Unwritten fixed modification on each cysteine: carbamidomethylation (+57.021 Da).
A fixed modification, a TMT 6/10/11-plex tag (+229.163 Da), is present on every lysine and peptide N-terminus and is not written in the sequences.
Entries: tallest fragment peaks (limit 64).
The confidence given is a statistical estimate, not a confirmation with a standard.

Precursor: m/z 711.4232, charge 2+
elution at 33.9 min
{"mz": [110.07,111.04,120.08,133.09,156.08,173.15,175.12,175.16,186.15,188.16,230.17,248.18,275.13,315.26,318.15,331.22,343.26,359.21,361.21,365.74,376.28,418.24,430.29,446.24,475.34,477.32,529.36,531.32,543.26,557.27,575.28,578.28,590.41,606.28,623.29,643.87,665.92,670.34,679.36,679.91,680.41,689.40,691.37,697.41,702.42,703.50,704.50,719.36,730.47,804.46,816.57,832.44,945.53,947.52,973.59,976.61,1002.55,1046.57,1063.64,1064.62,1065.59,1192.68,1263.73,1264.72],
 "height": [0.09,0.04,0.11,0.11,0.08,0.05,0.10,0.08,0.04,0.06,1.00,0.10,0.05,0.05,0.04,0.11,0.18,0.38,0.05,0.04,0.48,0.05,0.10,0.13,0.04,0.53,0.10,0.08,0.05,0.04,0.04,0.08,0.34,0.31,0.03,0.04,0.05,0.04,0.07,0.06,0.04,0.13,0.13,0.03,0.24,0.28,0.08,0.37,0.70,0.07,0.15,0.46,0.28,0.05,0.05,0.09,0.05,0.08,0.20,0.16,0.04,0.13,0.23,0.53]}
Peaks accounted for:
376.28 → y1
477.32 → y2
590.41 → y3
816.57 → y5
976.61 → y6
1063.64 → y7
359.21 → b1
446.24 → b2
606.28 → b3
719.36 → b4
832.44 → b5
945.53 → b6
1046.57 → b7
331.22 → a1
578.28 → a3
702.42 → precursor-H2O++
230.17 → cleaved tag
Ranking:
- ESCILITK | 99%
Modified residues: only the fixed ones
Explained intensity: 52%
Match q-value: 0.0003
Protein: HECT domain E3 ubiquitin protein ligase 4 (Hectd4, E9Q2E4)
Protein positions: 852-859
Observed mass: 1420.832 Da
Order not shown by the fragments: none

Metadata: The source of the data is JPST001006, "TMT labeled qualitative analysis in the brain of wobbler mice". The analysed material came from Mus musculus. Sample details: material: brain; tmt mix: wobbler and wild type; fraction: 12. Digested with trypsin. The mass spectrometer used for acquisition was Q Exactive.